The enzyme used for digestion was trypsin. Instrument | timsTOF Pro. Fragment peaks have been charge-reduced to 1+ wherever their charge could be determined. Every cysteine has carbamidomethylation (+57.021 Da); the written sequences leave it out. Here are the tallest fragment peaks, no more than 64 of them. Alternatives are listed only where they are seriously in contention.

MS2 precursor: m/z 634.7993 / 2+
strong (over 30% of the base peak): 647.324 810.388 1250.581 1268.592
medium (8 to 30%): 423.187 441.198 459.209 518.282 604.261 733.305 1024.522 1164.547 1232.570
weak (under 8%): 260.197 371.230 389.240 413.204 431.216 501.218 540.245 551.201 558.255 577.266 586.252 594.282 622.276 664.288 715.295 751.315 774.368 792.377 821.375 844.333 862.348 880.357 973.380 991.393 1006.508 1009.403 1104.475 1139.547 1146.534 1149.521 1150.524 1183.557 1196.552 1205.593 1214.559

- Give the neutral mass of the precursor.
  Subtract 1.00728 from the m/z and multiply the result by 2: 1267.584 Da.

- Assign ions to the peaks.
  260.197 (y2); 389.240 (y3); 518.282 (y4); 647.324 (y5); 810.388 (y6); 1024.522 (y7); 1139.547 (y8); 459.209 (b3); 622.276 (b4); 751.315 (b5); 880.357 (b6); 1009.403 (b7); 371.230 (y3-H2O); 792.377 (y6-H2O); 1006.508 (y7-H2O); 441.198 (b3-H2O); 604.261 (b4-H2O); 733.305 (b5-H2O); 862.348 (b6-H2O); 991.393 (b7-H2O); 1104.475 (b8-H2O); 431.216 (a3); 1268.592 (precursor); 501.218 (int. EEEI); 551.201 (int. YEEE)

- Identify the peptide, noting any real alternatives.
  EDK[hydroxyisobutyryl]YEEEIK
Probability correct: 0.90

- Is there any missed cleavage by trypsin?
  None.

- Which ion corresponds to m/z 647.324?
  That peak, m/z 647.324, is y5: the last 5 residues (EEEIK), charge 1+.

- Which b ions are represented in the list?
  b3, b4, b5, b6 and b7.